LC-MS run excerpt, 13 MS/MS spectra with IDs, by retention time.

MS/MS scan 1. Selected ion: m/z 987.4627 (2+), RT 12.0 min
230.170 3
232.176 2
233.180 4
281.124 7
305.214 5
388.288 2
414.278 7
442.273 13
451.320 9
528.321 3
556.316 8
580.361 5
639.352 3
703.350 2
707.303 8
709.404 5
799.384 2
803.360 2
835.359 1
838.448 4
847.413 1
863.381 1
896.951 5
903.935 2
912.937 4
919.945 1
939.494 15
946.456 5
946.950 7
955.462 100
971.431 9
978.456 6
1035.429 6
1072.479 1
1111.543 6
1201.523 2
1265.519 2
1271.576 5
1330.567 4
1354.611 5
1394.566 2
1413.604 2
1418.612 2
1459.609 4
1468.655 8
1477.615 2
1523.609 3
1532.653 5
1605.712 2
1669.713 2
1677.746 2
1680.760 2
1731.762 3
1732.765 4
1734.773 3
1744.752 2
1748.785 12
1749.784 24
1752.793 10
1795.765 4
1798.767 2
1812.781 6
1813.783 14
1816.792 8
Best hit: (tmtpro)-HNM(ox)C(cam)GDTEEEK(tmtpro)
Chance of being right: 99%
Runners-up: none close
Source protein: Glutathione S-transferase Mu 5 (Gstm5, P48774) | Residues: 87-97 | Residues the ladder does not order: G5-D6
Assignments:
* 451.32 = y1
* 580.36 = y2
* 709.40 = y3
* 838.45 = y4
* 939.49 = y5
* 1111.54 = y7
* 1271.58 = y8
* 1418.61 = y9
* 1532.65 = y10
* 442.27 = b1
* 556.32 = b2
* 703.35 = b3
* 863.38 = b4
* 1035.43 = b6
* 1265.52 = b8
* 1394.57 = b9
* 1523.61 = b10
* 1354.61 = y9-CH4SO
* 1468.66 = y10-CH4SO
* 639.35 = b3-CH4SO
* 799.38 = b4-CH4SO
* 971.43 = b6-CH4SO
* 1072.48 = b7-CH4SO
* 1201.52 = b8-CH4SO
* 1330.57 = b9-CH4SO
* 1459.61 = b10-CH4SO
* 414.28 = a1
* 528.32 = a2
* 955.46 = precursor-CH4SO++
* 978.46 = precursor-H2O++
* 305.21 = intact tag

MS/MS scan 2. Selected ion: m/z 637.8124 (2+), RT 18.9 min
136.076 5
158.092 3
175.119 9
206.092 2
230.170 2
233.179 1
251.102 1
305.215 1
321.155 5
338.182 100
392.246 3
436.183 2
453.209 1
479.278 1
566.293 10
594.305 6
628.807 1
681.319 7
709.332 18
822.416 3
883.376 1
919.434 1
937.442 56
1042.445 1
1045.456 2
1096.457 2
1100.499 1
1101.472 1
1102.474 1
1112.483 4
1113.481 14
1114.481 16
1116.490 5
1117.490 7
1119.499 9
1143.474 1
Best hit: (tmtpro)-SSDDIDYR
Chance of being right: 99%
Runners-up: none close
Source protein: DmX-like protein 2 (Dmxl2, Q8BPN8) | Residues: 2707-2714 | Residues the ladder does not order: none
Assignments:
* 175.12 = y1
* 338.18 = y2
* 453.21 = y3
* 566.29 = y4
* 681.32 = y5
* 883.38 = y7
* 392.25 = b1
* 479.28 = b2
* 594.31 = b3
* 709.33 = b4
* 822.42 = b5
* 937.44 = b6
* 1100.50 = b7
* 158.09 = y1-NH3
* 321.16 = y2-NH3
* 436.18 = y3-NH3
* 919.43 = b6-H2O
* 628.81 = precursor-H2O++
* 136.08 = Imm-Y
* 305.22 = intact tag

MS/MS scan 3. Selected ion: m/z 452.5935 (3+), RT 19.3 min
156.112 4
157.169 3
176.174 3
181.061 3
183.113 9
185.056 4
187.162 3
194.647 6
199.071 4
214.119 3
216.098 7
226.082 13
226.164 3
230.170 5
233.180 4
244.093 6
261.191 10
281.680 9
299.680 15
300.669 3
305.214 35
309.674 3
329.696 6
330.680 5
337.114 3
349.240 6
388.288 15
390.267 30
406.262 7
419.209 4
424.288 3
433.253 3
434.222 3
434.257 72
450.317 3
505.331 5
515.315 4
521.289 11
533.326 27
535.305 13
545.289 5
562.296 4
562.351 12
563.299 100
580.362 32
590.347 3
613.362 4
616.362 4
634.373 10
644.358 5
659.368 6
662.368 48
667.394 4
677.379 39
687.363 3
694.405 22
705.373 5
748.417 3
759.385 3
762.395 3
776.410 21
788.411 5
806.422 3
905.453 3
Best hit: (tmtpro)-TDPASEK(tmtpro)
Chance of being right: 90%
Runners-up: none close
Source protein: Rap1 GTPase-GDP dissociation stimulator 1 (Rap1gds1, E9Q912) | Residues: 147-153 | Residues the ladder does not order: P3-A4
Assignments:
* 226.16 = y1++
* 580.36 = y2
* 667.39 = y3
* 406.26 = b1
* 521.29 = b2
* 776.41 = b5
* 905.45 = b6
* 562.35 = y2-H2O
* 281.68 = y2-H2O++
* 590.35 = a3
* 748.42 = a5
* 305.21 = intact tag

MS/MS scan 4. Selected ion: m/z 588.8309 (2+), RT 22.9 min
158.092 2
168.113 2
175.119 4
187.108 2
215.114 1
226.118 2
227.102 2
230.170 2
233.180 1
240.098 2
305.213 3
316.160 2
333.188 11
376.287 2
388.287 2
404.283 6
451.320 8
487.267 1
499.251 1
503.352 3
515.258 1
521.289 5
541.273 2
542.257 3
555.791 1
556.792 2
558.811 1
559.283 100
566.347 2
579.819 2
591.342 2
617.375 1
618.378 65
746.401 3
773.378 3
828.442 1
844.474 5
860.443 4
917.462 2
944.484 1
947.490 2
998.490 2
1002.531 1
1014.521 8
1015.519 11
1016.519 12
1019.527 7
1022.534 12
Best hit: (tmtpro)-VVDPETGR
Chance of being right: 95%
Runners-up: none close
Source protein: ADP-ribosylation factor-like protein 6-interacting protein 4 (Arl6ip4, Q9JM93) | Residues: 179-186 | Residues the ladder does not order: P4-E5, T6-G7
Assignments:
* 175.12 = y1
* 333.19 = y3
* 559.28 = y5
* 773.38 = y7
* 404.28 = b1
* 503.35 = b2
* 618.38 = b3
* 844.47 = b5
* 158.09 = y1-NH3
* 215.11 = y2-NH3
* 316.16 = y3-NH3
* 541.27 = y5-H2O
* 542.26 = y5-NH3
* 376.29 = a1
* 579.82 = precursor-H2O++
* 227.10 = internal PE
* 305.21 = intact tag

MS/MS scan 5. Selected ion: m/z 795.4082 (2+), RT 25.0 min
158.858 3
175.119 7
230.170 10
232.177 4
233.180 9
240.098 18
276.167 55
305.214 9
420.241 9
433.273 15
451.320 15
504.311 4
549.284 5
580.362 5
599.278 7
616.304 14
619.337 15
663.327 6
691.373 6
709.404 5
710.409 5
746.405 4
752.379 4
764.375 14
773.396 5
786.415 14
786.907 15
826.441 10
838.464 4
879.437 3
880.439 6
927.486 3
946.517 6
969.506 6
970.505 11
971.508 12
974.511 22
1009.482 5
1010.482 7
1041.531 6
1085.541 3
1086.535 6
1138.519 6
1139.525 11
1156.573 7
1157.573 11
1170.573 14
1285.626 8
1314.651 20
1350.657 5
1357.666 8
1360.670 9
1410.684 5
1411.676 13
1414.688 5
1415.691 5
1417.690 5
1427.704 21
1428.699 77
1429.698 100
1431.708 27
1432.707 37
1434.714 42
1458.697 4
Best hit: (tmtpro)-DENTPIPQDTR
Chance of being right: 99%
Runners-up: none close
Source protein: DIS3-like exonuclease 2 (Dis3l2, Q8CI75) | Residues: 210-220 | Residues the ladder does not order: P5-I6, P7-D9
Assignments:
* 175.12 = y1
* 276.17 = y2
* 616.30 = y5
* 826.44 = y7
* 927.49 = y8
* 1041.53 = y9
* 1170.57 = y10
* 420.24 = b1
* 549.28 = b2
* 663.33 = b3
* 764.38 = b4
* 974.51 = b6
* 1314.65 = b9
* 1415.69 = b10
* 599.28 = y5-NH3
* 946.52 = a6
* 305.21 = intact tag

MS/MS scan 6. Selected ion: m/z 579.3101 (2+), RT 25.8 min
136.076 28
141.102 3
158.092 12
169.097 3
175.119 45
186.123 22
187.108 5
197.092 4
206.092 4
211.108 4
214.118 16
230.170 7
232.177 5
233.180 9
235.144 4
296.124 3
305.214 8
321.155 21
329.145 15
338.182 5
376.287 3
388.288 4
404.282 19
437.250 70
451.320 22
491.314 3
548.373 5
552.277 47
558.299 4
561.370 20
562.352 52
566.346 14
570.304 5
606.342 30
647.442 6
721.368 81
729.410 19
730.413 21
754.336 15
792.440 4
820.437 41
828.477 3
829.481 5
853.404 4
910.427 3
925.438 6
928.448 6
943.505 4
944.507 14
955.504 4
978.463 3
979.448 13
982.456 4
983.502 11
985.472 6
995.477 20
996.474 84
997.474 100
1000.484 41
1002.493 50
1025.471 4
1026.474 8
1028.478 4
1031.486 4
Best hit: (tmtpro)-VSDDVYR
Chance of being right: 99%
Runners-up: none close
Source protein: Carnitine O-acetyltransferase (Crat, P47934) | Residues: 295-301 | Residues the ladder does not order: none
Assignments:
* 175.12 = y1
* 338.18 = y2
* 437.25 = y3
* 552.28 = y4
* 754.34 = y6
* 404.28 = b1
* 491.31 = b2
* 606.34 = b3
* 721.37 = b4
* 820.44 = b5
* 983.50 = b6
* 158.09 = y1-NH3
* 321.16 = y2-NH3
* 376.29 = a1
* 792.44 = a5
* 955.50 = a6
* 570.30 = precursor-H2O++
* 136.08 = Imm-Y
* 305.21 = intact tag

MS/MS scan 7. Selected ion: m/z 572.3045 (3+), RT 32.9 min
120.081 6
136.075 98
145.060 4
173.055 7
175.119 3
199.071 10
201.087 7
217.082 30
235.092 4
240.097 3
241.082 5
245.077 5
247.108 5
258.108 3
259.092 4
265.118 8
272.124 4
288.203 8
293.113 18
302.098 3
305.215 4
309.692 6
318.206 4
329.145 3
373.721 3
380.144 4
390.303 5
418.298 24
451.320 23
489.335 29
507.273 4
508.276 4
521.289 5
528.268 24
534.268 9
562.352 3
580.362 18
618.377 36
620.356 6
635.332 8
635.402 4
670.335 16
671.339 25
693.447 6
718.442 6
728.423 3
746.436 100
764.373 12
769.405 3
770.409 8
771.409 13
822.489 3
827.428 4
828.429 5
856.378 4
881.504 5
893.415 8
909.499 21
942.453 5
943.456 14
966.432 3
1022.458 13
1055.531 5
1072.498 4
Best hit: (tmtpro)-SENEEELEK(tmtpro)
Chance of being right: 90%
Runners-up: none close
Source protein: Metaxin-1 (Mtx1, P47802) | Residues: 160-168 | Residues the ladder does not order: S1-E2
Assignments:
* 451.32 = y1
* 580.36 = y2
* 693.45 = y3
* 822.49 = y4
* 521.29 = b2
* 635.33 = b3
* 764.37 = b4
* 893.42 = b5
* 1022.46 = b6
* 562.35 = y2-H2O
* 305.22 = intact tag

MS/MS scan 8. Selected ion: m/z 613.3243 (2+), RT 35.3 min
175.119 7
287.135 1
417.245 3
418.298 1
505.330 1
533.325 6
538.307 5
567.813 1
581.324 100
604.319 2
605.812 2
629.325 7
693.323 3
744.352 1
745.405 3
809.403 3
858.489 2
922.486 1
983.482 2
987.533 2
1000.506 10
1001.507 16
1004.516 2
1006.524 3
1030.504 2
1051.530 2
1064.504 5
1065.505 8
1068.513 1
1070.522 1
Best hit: (tmtpro)-LDM(ox)EIER
Chance of being right: 90%
Runners-up: none close
Source protein: Cytoplasmic dynein 1 heavy chain 1 (Dync1h1, Q9JHU4) | Residues: 901-907 | Residues the ladder does not order: M3-E4
Assignments:
* 175.12 = y1
* 417.25 = y3
* 693.32 = y5
* 418.30 = b1
* 533.33 = b2
* 809.40 = b4
* 922.49 = b5
* 1051.53 = b6
* 287.14 = y2-NH3
* 629.33 = y5-CH4SO
* 744.35 = y6-CH4SO
* 745.41 = b4-CH4SO
* 858.49 = b5-CH4SO
* 987.53 = b6-CH4SO
* 505.33 = a2
* 581.32 = precursor-CH4SO++
* 604.32 = precursor-H2O++

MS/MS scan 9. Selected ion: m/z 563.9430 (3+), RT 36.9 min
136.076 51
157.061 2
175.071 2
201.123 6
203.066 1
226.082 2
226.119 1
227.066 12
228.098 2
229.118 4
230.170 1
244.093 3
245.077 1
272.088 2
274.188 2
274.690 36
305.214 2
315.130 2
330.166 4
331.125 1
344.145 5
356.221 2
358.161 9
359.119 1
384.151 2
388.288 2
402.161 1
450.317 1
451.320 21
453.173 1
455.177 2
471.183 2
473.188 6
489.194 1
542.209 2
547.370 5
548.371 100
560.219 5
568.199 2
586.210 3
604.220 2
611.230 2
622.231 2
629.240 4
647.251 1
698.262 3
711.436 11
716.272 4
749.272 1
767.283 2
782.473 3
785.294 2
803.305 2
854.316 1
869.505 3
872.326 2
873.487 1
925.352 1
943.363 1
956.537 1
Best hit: (ac)-SDLDSSSSSAYPK(tmtpro)
Chance of being right: 99%
Runners-up: none close
Source protein: ATP-dependent 6-phosphofructokinase, platelet type (Pfkp, Q9WUA3) | Residues: 2-14 | Residues the ladder does not order: S1-D2
Assignments:
* 451.32 = y1
* 548.37 = y2
* 274.69 = y2++
* 711.44 = y3
* 356.22 = y3++
* 782.47 = y4
* 869.51 = y5
* 956.54 = y6
* 245.08 = b2
* 358.16 = b3
* 473.19 = b4
* 560.22 = b5
* 647.25 = b6
* 227.07 = b2-H2O
* 455.18 = b4-H2O
* 542.21 = b5-H2O
* 629.24 = b6-H2O
* 716.27 = b7-H2O
* 803.31 = b8-H2O
* 330.17 = a3
* 157.06 = internal SS-H2O
* 175.07 = internal SS
* 201.12 = internal DL-CO
* 203.07 = internal DS
* 229.12 = internal DL
* 344.15 = internal DLD
* 136.08 = Imm-Y
* 305.21 = intact tag

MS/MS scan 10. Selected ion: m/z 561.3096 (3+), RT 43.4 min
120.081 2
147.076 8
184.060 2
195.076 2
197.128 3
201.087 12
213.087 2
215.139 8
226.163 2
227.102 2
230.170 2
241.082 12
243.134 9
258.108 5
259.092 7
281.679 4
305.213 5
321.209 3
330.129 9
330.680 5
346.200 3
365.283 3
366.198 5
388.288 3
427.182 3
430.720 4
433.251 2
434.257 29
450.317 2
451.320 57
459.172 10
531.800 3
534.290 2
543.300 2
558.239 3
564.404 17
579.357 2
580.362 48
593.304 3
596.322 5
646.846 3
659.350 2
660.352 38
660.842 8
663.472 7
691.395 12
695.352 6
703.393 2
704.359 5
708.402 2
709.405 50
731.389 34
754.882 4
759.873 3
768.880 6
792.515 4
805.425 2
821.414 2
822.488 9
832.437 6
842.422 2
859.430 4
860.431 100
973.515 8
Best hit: (tmtpro)-EPEAEIEEK(tmtpro)
Chance of being right: 99%
Runners-up: none close
Source protein: Inositol hexakisphosphate and diphosphoinositol-pentakisphosphate kinase 1 (Ppip5k1, A2ARP1) | Residues: 458-466 | Residues the ladder does not order: P2-E3
Assignments:
* 451.32 = y1
* 226.16 = y1++
* 580.36 = y2
* 709.41 = y3
* 822.49 = y4
* 434.26 = b1
* 660.35 = b3
* 731.39 = b4
* 860.43 = b5
* 973.52 = b6
* 281.68 = y2-H2O++
* 691.40 = y3-H2O
* 346.20 = y3-H2O++
* 842.42 = b5-H2O
* 703.39 = a4
* 832.44 = a5
* 201.09 = internal EA
* 215.14 = internal EI-CO
* 227.10 = internal PE
* 241.08 = internal EE-H2O
* 243.13 = internal EI
* 259.09 = internal EE
* 330.13 = internal EAE
* 427.18 = internal PEAE
* 305.21 = intact tag

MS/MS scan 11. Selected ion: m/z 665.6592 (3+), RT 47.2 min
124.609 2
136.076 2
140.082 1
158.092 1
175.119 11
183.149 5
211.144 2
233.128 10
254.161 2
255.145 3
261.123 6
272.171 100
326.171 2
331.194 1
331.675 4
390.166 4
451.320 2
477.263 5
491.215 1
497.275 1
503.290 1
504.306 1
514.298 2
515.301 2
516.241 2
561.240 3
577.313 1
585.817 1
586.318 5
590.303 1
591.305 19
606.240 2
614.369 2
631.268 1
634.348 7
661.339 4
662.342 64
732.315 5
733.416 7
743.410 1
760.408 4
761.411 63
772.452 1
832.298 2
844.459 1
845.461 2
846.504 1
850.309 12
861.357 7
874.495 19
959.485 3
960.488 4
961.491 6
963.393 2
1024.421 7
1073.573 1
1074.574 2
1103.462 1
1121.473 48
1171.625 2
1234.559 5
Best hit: (tmtpro)-GDNAVIPYETDEDPR
Chance of being right: 99%
Runners-up: none close
Source protein: Rho GTPase-activating protein 35 (Arhgap35, Q91YM2) | Residues: 1200-1214 | Residues the ladder does not order: G1-D2, E12-D13
Assignments:
* 175.12 = y1
* 272.17 = y2
* 516.24 = y4
* 631.27 = y5
* 732.32 = y6
* 861.36 = y7
* 1024.42 = y8
* 1121.47 = y9
* 561.24 = y9++
* 1234.56 = y10
* 477.26 = b2
* 591.31 = b3
* 662.34 = b4
* 761.41 = b5
* 874.50 = b6
* 158.09 = y1-NH3
* 254.16 = y2-H2O
* 255.15 = y2-NH3
* 1103.46 = y9-H2O
* 634.35 = a4
* 733.42 = a5
* 846.50 = a6
* 183.15 = internal IP-CO
* 211.14 = internal IP
* 233.13 = internal PY-CO
* 261.12 = internal PY
* 390.17 = internal PYE
* 491.22 = internal PYET
* 606.24 = internal PYETD
* 136.08 = Imm-Y

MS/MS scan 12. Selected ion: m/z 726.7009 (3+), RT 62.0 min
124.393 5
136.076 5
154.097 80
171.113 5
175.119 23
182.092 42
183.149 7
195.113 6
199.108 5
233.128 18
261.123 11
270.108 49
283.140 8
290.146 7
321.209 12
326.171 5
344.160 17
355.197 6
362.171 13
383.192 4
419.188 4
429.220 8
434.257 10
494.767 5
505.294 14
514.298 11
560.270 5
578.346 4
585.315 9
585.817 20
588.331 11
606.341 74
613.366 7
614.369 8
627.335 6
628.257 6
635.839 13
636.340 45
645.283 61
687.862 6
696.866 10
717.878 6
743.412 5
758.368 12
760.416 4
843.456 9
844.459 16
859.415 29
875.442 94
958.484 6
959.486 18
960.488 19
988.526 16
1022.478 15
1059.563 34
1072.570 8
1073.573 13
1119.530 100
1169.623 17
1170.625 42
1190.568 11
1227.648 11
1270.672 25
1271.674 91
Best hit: (tmtpro)-EATPGDIAPYTIPEEDR
Chance of being right: 99%
Runners-up: none close
Source protein: Importin-7 (Ipo7, Q9EPL8) | Residues: 72-88 | Residues the ladder does not order: P4-G5, P13-E14
Assignments:
* 175.12 = y1
* 290.15 = y2
* 419.19 = y3
* 645.28 = y5
* 758.37 = y6
* 859.42 = y7
* 1022.48 = y8
* 1119.53 = y9
* 560.27 = y9++
* 1190.57 = y10
* 434.26 = b1
* 505.29 = b2
* 606.34 = b3
* 760.42 = b5
* 875.44 = b6
* 988.53 = b7
* 1059.56 = b8
* 628.26 = y5-NH3
* 588.33 = b3-H2O
* 578.35 = a3
* 171.11 = internal TP-CO
* 199.11 = internal TP
* 233.13 = internal PY-CO
* 261.12 = internal PY
* 270.11 = internal PGD
* 344.16 = internal PYT-H2O
* 362.17 = internal PYT
* 383.19 = internal PGDI
* 136.08 = Imm-Y

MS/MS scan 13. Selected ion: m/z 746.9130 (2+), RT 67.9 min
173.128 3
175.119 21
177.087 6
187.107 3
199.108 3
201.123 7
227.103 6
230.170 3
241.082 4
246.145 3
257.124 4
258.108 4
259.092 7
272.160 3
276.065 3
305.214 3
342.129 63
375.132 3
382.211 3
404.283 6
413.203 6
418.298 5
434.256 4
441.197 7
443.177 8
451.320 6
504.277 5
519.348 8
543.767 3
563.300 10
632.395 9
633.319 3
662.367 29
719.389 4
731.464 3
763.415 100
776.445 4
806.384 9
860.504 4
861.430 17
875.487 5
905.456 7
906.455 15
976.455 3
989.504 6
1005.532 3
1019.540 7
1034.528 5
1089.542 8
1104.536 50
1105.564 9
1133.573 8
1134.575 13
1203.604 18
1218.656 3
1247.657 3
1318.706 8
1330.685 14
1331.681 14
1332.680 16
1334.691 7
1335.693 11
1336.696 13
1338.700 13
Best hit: (tmtpro)-VLDVEETIDR
Chance of being right: 90%
Runners-up: none close
Source protein: Coiled-coil domain containing 85A (Ccdc85a, F6TRJ8) | Residues: 83-92 | Residues the ladder does not order: T7-D9
Assignments:
* 175.12 = y1
* 504.28 = y4
* 633.32 = y5
* 861.43 = y7
* 976.46 = y8
* 1089.54 = y9
* 404.28 = b1
* 632.40 = b3
* 731.46 = b4
* 860.50 = b5
* 1318.71 = b9
* 305.21 = intact tag

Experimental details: The sample comes from Mus musculus. Conditions of this sample: extract: streptavidin-enriched biotinylated proteins; fraction: fraction 1. Protein cleavage by trypsin. The experiment used HCD for fragmentation.